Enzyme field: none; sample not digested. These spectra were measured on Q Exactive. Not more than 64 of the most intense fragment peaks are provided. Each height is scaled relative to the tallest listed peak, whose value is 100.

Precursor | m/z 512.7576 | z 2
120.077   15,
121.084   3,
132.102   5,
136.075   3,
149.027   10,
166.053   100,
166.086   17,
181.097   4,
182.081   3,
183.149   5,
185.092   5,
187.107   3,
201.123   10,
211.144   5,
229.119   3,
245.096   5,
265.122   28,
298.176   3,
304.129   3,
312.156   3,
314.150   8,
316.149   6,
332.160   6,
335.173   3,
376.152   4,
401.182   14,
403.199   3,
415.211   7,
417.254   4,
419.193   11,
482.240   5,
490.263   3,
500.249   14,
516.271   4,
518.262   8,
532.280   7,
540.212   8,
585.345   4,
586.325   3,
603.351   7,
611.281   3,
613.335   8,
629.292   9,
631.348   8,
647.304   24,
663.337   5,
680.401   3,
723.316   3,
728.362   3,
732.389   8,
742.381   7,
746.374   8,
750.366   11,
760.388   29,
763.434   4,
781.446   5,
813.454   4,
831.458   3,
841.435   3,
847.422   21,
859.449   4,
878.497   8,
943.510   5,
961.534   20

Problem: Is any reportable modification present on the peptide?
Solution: Yes, it bears oxidation on M9.

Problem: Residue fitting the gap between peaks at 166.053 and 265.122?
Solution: Here the gap is 99.069, a match for valine (V) with its residue mass of 99.068.

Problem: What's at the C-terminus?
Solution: Methionine (M).

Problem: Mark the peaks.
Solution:
166.053  y1 +M(ox)
265.122  y2 +V
211.144  b2 +LP
298.176  b3 +S
532.280  b5 +FS
631.348  b6 +V
760.388  b7 +E
859.449  b8 +V
201.123  y2-CH4SO
376.152  y3-H2O
663.337  y6-CH4SO
750.366  y7-CH4SO
847.422  y8-CH4SO
613.335  b6-H2O
742.381  b7-H2O
183.149  a2
603.351  a6
732.389  a7
831.458  a8
314.150  internal PSF-H2O
316.149  internal SVE
332.160  internal PSF
419.193  internal PSFS
518.262  internal PSFSV
647.304  internal PSFSVE

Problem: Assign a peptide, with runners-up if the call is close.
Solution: LPSFSVEVM(ox)
P(correct): 99%

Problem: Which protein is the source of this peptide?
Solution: E3 ubiquitin-protein ligase AMFR (AMFR, Q9UKV5), residues 433 to 441.